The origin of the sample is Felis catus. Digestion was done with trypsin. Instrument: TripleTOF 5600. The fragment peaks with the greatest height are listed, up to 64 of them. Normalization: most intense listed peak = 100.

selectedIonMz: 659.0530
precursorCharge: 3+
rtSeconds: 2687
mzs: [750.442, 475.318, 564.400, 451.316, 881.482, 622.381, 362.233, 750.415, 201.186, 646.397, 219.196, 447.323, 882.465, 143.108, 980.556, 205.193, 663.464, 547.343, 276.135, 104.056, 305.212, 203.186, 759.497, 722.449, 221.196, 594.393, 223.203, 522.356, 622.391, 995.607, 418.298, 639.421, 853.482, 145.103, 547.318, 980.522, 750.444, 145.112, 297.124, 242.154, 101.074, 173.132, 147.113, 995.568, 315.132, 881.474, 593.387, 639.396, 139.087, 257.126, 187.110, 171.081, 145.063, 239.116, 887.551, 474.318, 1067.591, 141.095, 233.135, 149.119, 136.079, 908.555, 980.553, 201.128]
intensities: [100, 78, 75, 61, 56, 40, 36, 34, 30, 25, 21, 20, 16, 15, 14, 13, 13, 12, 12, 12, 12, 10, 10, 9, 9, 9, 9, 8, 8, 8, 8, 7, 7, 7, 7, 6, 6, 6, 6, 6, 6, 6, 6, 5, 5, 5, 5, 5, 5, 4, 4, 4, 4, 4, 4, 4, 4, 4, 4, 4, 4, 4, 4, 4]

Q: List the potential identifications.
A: [iTRAQ8plex]-GIFQMVSGSTVLK[iTRAQ8plex]
Match confidence: 99%
Close rivals: none

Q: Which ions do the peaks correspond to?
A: y1+ +K[iTRAQ8plex] (451.316); y2+ +L (564.400); y3+ +V (663.464); y7+ (995.607); b1+ +[iTRAQ8plex]-G (362.233); b2+ +I (475.318); b3+ +F (622.391); b4+ +Q (750.444); b5+ +M (881.482); b6+ +V (980.553); b7+ +S (1067.591); a2+ (447.323); a3+ (594.393); a4+ (722.449); intact tag (305.212)